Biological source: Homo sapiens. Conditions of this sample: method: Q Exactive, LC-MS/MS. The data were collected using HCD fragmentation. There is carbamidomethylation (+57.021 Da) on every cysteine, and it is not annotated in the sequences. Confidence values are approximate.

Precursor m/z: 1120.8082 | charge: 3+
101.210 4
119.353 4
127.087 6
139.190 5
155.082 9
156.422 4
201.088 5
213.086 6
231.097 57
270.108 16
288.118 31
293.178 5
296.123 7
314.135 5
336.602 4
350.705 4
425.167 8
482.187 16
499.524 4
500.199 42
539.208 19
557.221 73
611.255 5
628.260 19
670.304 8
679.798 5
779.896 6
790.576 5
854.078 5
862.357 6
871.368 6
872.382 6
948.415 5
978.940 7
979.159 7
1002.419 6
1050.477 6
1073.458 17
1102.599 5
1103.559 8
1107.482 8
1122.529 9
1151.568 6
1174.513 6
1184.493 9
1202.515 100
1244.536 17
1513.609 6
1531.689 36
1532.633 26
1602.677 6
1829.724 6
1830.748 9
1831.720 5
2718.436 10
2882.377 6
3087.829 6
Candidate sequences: {"EELRGGGGDMAEPSEAGDAPPDDGPPGELGPDGPD": "very likely, 90%"}
Modifications: none
Elemental formula: C137H206N38O59S
Theoretical neutral mass: 3359.4008 Da
Precursor error: +0.6 ppm
Cleavages seen: 11 of 34
Observed mass: 3359.403 Da
Order taken from the database: E1-M10, P13-D18, A19-D23, P25-E28, P31-D32, P34-D35
Annotated peaks:
| m/z | ion |
|---|---|
| 231.10 | y2 |
| 288.12 | y3 |
| 500.20 | y5 |
| 557.22 | y6 |
| 670.30 | y7 |
| 1050.48 | y11 |
| 1107.48 | y12 |
| 1602.68 | y17 |
| 1002.42 | b10 |
| 1073.46 | b11 |
| 1202.52 | b12 |
| 213.09 | y2-18 |
| 270.11 | y3-18 |
| 482.19 | y5-18 |
| 539.21 | y6-18 |
| 1184.49 | b12-18 |
| 871.37 | b18-17^2 |
| 1244.54 | b26-17^2 |
| 1174.51 | a12 |
| 127.09 | internal-GP-28 |
| 155.08 | internal-GP |
| 201.09 | internal-AE |
| 296.12 | internal-EPS-18 |
| 314.14 | internal-EPS |
| 425.17 | internal-PPDD |